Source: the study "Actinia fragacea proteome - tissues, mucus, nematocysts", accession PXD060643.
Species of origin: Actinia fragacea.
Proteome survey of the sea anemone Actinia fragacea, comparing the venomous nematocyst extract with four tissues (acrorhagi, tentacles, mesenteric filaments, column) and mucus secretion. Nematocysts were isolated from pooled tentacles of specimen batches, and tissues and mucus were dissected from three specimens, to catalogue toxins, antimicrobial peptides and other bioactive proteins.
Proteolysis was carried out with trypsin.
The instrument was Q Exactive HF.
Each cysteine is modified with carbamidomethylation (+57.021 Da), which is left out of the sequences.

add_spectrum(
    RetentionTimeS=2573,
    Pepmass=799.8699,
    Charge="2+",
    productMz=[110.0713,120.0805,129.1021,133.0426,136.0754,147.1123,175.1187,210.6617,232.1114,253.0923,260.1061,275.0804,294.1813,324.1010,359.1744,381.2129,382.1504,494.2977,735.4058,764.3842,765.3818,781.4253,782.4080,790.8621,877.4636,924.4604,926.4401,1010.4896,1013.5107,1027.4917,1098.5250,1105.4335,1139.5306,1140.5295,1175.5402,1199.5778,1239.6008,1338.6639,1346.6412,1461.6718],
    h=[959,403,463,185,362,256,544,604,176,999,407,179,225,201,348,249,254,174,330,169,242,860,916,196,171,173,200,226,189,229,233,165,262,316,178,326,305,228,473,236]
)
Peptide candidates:
1) HDFTATSTDELSFK: confident
Mods: none | Elemental formula: C70H103N17O26 | Matched intensity: 44% | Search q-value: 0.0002 | Protein match: Growth factor receptor-bound protein 2-like (LOC116291199, A0A6P8HEP0) | Position in protein: 7-20 | Observed mass: 1597.725 Da | Residues whose order the peaks leave open: S7-E10
Assigned peaks:
- 147.1123: y1 +K
- 294.1813: y2 +F
- 381.2129: y3 +S
- 494.2977: y4 +L
- 926.4401: y8
- 1027.4917: y9 +T
- 1098.5250: y10 +A
- 1199.5778: y11 +T
- 1346.6412: y12 +F
- 1461.6718: y13 +D
- 253.0923: b2 +HD
- 1105.4335: b10
- 129.1021: y1-H2O
- 382.1504: b3-H2O
- 790.8621: precursor-H2O++
- 110.0713: imm H
- 120.0805: imm F
Another precursor seems to contribute: VCVVESGTGFEGTVR, charge 2, m/z 798.89; its peaks: y1 175.1187, b2 260.1061, b3 359.1744, y7 765.3818, y10 1010.4896, y11 1139.5306